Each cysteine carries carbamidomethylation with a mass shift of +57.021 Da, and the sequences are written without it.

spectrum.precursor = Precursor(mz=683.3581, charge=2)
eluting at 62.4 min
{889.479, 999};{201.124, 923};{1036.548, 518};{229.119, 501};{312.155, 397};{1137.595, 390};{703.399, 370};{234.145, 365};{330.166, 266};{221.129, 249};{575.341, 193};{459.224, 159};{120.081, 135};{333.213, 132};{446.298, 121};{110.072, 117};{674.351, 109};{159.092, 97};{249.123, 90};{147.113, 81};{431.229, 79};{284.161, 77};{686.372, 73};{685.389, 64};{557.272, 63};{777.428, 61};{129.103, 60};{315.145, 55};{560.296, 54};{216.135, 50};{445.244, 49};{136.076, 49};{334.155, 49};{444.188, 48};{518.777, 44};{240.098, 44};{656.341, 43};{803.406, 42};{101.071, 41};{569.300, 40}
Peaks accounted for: y1 +K = 147.113 | y2 +S = 234.145 | y3 +V = 333.213 | y4 +L = 446.298 | y5 +E = 575.341 | y6 +Q = 703.399 | y7 +W = 889.479 | y7^2+ = 445.244 | y8 +F = 1036.548 | y8^2+ = 518.777 | y9 +T = 1137.595 | y9^2+ = 569.300 | b2 +DL = 229.119 | b3 +T = 330.166 | y1-H2O = 129.103 | y2-H2O = 216.135 | y6-H2O = 685.389 | y6-NH3 = 686.372 | y9-H2O^2+ = 560.296 | b3-H2O = 312.155 | b4-H2O = 459.224 | a2 = 201.124 | precursor-H2O^2+ = 674.351 | int(TF-CO) = 221.129 | int(TF) = 249.123 | int(WQ) = 315.145 | int(FW) = 334.155 | int(WQE) = 444.188 | int(WQEL) = 557.272 | imm Q = 101.071 | imm F = 120.081 | imm W = 159.092
Suggested sequence: DLTFWQELVSK
How sure: high, 99%
Matched intensity: 93% | Species: Homo sapiens | Order taken from the database: D1-L2

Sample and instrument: Sample from Homo sapiens. Experimental condition: strain: U2OS; material: cells; method: Q Exactive HF; fraction: F5. The proteins were cleaved with trypsin. Fragmentation technique: HCD.